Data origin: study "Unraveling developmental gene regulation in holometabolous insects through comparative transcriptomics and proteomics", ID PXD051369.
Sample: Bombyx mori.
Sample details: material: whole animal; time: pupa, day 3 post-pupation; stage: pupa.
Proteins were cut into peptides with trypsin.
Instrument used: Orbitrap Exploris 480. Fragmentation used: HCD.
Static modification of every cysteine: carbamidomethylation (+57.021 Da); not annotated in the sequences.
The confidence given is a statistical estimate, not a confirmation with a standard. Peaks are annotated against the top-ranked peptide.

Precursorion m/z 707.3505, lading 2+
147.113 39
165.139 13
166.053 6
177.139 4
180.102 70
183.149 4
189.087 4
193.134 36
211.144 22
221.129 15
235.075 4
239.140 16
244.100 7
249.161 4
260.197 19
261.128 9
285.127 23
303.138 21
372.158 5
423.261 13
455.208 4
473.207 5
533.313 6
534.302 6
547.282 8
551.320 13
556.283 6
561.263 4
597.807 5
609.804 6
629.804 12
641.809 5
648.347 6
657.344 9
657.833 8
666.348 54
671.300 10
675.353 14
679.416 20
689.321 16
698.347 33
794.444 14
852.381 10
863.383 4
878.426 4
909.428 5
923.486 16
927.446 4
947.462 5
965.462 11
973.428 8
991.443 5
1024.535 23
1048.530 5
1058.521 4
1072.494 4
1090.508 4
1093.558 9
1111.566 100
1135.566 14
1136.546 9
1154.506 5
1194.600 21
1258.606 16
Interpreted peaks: y1 147.11, internal ST 189.09, internal M[+15.9949]S 235.08, b2-CH4SO 239.14, y2 260.20, b2-H2O 285.13, b2 303.14, b3-H2O 372.16, y3 423.26, b4-H2O 473.21, y4-H2O 533.31, y9-H2O 2+ 547.28, y4 551.32, y9 2+ 556.28, y10-CH4SO 2+ 597.81, y10 2+ 629.80, precursor-CH4SO 2+ 675.35, y5 679.42, precursor-H2O 2+ 698.35, y6 794.44, b7 863.38, y7 923.49, b8-CH4SO 927.45, b8-H2O 973.43, b8 991.44, y8 1024.54, b9-CH4SO 1090.51, y9-H2O 1093.56, y9 1111.57, b9 1154.51, y10-CH4SO 1194.60, y10 1258.61
Possible identities:
1. [+42.0106]-IM[+15.9949]STEDKQYLK (80%)
Precursor neutral mass: 1412.686 Da